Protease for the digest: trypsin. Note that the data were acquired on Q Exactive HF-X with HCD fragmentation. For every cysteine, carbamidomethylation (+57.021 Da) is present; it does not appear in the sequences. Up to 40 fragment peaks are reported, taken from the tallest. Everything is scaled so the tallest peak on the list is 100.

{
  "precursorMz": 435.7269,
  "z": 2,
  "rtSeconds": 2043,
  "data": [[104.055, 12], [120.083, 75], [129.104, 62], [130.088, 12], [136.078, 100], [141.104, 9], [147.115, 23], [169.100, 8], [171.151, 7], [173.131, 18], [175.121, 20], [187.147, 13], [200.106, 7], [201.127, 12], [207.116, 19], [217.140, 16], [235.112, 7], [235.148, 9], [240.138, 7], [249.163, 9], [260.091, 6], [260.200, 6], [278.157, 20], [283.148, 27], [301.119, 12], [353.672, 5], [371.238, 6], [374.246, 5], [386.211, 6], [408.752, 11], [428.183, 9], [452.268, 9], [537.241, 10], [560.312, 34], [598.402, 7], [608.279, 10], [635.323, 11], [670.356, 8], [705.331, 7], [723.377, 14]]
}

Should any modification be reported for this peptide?
No, none.

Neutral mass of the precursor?
Applying (m/z − 1.00728) × 2 yields 869.439 Da.

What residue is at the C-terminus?
K = lysine.

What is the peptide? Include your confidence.
  FYADNIK	0.99

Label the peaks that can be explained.
120.083	imm. F
129.104	y1-H2O+
130.088	y1-NH3+
136.078	imm. Y
147.115	y1+
207.116	YA-CO internal
235.112	YA internal
260.200	y2+
283.148	a2+
301.119	ADN internal
374.246	y3+
560.312	y5+
723.377	y6+
Probable co-eluting peptide: KVVISAPASGDMK/3 at m/z 434.91, with y2+ 278.157, y5+ 537.241, b6+ 598.402, y6+ 608.279, y7+ 705.331